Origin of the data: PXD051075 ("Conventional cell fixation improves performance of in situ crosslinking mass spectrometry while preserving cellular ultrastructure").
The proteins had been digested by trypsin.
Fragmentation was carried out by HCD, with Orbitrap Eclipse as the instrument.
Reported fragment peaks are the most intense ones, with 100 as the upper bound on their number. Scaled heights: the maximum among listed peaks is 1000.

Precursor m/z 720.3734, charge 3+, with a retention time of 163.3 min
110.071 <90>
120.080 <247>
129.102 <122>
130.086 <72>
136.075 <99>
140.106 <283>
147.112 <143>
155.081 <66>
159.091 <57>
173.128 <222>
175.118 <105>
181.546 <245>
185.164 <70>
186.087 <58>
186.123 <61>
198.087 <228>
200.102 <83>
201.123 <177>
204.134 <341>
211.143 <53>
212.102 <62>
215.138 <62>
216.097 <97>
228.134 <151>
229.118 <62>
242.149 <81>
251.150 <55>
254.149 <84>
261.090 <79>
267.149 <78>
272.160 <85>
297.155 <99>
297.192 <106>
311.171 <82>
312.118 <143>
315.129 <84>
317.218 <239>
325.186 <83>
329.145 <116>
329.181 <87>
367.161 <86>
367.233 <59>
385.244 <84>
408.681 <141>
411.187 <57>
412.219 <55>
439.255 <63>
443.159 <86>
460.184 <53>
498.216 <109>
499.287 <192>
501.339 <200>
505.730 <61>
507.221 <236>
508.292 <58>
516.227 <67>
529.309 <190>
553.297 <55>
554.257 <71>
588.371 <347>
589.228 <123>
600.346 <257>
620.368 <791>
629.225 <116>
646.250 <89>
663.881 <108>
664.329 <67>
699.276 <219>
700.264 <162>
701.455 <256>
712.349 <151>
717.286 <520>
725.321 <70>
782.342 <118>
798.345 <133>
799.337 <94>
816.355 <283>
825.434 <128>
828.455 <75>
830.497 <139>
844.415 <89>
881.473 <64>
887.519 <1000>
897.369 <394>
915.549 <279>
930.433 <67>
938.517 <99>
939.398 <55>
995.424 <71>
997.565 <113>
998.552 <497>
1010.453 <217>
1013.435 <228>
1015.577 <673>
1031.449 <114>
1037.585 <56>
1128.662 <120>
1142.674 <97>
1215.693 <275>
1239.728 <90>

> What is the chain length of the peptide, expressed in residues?
20 residues in total.

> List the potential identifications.
QAEMEGAVQSIQGELSK[Propionyl]LGK
Estimated confidence: good, 90%

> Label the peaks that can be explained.
y1-H2O (129.102); y1-NH3 (130.086); y1 (147.112); internal SI-CO (173.128); internal QG (186.087); y2-H2O (186.123); internal QS-H2O (198.087); b2 (200.102); internal SI (201.123); y2 (204.134); internal QS (216.097); internal VQ (228.134); internal IQ (242.149); internal SK[Propionyl]-H2O (254.149); internal EM (261.090); internal SK[Propionyl] (272.160); internal QSI-H2O (311.171); b3-NH3 (312.118); internal QGE (315.129); y3 (317.218); b3 (329.145); internal QSI (329.181); internal LSK[Propionyl]-H2O (367.233); internal LSK[Propionyl] (385.244); b4-NH3 (443.159); b4 (460.184); y9-H2O++ (499.287); y4 (501.339); y9++ (508.292); y5 (588.371); b5 (589.228); b6-NH3 (629.225); b6 (646.250); b7-H2O (699.276); b7-NH3 (700.264); y6 (701.455); b7 (717.286); b8-H2O (798.345); b8 (816.355); y7 (830.497); y8 (887.519); y9-H2O (997.565); y9-NH3 (998.552); b10-H2O (1013.435); y9 (1015.577); b10 (1031.449); y10 (1128.662); y11 (1215.693)